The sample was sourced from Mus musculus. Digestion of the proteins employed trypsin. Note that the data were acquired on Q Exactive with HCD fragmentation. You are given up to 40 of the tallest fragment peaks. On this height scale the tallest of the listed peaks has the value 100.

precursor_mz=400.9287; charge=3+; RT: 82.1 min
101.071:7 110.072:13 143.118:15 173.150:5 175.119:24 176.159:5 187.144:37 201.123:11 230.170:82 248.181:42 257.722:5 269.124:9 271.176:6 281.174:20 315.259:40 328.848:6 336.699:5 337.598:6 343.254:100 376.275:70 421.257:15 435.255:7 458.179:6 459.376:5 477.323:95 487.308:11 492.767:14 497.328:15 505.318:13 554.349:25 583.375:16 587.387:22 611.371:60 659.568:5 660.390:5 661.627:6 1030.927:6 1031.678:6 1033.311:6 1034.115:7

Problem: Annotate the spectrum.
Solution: 230.170: cleaved tag, 269.124: int(PGGG), 315.259: a1, 343.254: b1, 376.275: y1, 421.257: y7-NH3 2+, 477.323: y2, 497.328: b3, 554.349: b4, 583.375: a5, 611.371: b5

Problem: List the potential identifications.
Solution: (tmt)-IPGGGITK(tmt)
Est. probability: 0.99

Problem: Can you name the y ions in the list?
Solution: y1 and y2.

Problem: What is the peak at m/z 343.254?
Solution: That peak, m/z 343.254, is b1: the first residue (I), charge 1+.

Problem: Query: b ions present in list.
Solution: b1, b3, b4 and b5.

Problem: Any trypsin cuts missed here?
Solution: Count: 0.